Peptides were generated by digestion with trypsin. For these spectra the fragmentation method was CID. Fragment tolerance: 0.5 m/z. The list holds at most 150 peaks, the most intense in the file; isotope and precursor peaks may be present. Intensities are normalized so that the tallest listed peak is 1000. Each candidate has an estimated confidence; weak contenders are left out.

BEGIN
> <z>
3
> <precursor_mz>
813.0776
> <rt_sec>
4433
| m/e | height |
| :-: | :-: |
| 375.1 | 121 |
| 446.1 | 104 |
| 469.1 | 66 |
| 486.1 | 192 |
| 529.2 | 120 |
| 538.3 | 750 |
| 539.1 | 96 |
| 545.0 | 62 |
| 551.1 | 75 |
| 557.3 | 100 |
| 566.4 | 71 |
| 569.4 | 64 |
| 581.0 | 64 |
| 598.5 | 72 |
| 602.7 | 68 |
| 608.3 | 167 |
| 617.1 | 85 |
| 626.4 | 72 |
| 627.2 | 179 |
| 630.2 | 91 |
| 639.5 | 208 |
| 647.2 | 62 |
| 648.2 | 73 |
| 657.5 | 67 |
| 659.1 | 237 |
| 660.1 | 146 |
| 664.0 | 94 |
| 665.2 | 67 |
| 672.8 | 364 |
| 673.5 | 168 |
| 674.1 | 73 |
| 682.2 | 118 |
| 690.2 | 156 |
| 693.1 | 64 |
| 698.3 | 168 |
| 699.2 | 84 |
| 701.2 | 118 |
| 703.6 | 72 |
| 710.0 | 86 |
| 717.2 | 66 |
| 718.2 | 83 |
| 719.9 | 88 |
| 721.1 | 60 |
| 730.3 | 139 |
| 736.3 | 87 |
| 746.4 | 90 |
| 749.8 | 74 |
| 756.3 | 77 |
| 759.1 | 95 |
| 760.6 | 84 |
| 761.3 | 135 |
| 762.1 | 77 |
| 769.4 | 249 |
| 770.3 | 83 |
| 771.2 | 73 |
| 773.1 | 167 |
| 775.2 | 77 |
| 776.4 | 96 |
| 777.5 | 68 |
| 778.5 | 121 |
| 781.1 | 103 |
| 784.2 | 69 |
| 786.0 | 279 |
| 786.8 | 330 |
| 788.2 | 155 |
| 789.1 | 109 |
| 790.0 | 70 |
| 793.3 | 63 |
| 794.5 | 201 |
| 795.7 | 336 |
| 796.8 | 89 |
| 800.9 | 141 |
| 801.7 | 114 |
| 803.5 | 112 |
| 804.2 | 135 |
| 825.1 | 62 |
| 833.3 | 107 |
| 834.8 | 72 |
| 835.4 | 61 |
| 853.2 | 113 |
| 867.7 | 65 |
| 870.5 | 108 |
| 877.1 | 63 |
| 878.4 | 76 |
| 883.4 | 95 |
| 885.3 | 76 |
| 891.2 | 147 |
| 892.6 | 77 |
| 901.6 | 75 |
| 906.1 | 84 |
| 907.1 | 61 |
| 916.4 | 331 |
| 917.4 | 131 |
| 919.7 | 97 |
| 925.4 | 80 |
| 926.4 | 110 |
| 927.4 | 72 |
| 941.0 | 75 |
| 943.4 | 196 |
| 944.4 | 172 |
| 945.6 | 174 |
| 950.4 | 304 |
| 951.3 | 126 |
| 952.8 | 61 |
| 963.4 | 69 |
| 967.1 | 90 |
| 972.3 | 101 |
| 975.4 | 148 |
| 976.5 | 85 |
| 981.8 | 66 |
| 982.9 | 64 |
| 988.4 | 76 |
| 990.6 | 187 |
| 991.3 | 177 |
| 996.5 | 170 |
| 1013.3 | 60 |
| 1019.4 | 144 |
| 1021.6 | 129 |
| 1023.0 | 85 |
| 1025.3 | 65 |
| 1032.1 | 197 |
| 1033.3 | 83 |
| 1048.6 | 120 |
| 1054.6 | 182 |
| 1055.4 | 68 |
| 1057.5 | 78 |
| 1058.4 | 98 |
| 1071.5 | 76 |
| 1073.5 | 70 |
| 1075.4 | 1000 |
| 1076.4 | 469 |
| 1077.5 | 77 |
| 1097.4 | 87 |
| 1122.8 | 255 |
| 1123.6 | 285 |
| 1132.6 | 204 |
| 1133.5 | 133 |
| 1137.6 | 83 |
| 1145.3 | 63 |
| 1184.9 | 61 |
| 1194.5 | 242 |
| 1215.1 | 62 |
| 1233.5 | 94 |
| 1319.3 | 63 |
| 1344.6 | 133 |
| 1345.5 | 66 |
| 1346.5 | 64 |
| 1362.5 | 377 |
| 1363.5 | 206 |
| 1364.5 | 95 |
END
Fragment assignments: 375.1 y3, 538.3 y11++, 602.7 y12++, 627.2 b7, 672.8 b14-H2O++, 698.3 b8, 699.2 b8 iso1, 710.0 y14++, 730.3 b15++ or y7-NH3, 761.3 y15++, 769.4 b9, 770.3 b9 iso1, 870.5 y17++, 906.1 y18++, 916.4 b10, 917.4 b10 iso1, 996.5 b21++, 1019.4 b11, 1032.1 b22++, 1057.5 y11-H2O, 1058.4 y11-NH3, 1075.4 y11, 1076.4 y11 iso1, 1132.6 b12, 1133.5 b12 iso1, 1233.5 b13, 1344.6 b14-H2O, 1362.5 b14, 1363.5 b14 iso1
Assignment: VASGQALAAFCLTEPSSGSDVASIR 0.90
Modifications: none; Chemical formula: C103H169N29O37S; Calculated mass: 2436.1955 Da; Mass error: +6.3 ppm; Intensity explained: 33%; Bond coverage: 10 of 24; Residues whose order the peaks leave open: V1-L7, P15-V21, S23-R25